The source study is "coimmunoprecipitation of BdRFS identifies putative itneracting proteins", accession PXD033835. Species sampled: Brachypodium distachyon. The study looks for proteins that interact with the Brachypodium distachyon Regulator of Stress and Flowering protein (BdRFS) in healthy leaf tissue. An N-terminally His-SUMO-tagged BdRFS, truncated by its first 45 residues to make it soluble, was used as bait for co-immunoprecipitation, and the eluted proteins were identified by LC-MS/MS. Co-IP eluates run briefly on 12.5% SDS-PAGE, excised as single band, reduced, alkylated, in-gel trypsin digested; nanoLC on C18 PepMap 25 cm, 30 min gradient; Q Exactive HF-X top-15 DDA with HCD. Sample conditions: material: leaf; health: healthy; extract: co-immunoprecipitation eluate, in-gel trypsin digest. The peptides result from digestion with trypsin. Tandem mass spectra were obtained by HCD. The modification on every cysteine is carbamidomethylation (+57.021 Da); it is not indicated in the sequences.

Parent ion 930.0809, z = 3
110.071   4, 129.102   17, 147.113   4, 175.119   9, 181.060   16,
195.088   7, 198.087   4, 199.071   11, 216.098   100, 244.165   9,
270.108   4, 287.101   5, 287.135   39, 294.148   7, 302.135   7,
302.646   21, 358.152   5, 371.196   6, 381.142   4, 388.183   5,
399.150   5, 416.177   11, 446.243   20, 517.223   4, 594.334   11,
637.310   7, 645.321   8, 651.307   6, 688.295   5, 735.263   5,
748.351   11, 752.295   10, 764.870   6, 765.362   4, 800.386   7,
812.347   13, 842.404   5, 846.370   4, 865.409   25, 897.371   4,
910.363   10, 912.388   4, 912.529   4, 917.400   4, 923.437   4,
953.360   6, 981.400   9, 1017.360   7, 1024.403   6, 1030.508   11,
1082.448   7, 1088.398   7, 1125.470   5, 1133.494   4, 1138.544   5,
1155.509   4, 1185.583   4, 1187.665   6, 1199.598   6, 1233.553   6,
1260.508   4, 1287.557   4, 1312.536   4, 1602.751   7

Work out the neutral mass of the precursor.
2787.221 Da, obtained as 3 × (m/z − 1.00728).

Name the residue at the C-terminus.
K = lysine.

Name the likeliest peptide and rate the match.
SQAETGEIKGHYLNATAGTCEEM(+15.99)M(+15.99)K
Confidence in the match: 0.99

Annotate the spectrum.
- b2, 216.098
- b3, 287.135
- y1-H2O, 129.102
- b2-NH3, 199.071
- b4, 416.177
- y8, 1017.360
- y2, 294.148
- internal-GH, 195.088
- b15^2+, 800.386
- y9, 1088.398
- internal-AET, 302.135
- b14^2+, 764.870
- y9-CH4SO, 1024.403
- b12^2+, 651.307
- b4-NH3, 399.150
- internal-GHY, 358.152
- b16-NH3^2+, 842.404
- b11, 1138.544
- a4, 388.183
- y1, 147.113
- b5, 517.223
- b24-H2O^2+, 1312.536
- imm H, 110.071
- b3-NH3, 270.108
- b2-H2O, 198.087

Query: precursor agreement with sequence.
m/z (calc) = 930.0789; error = +2.1 ppm.

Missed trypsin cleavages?
1 missed, following K9.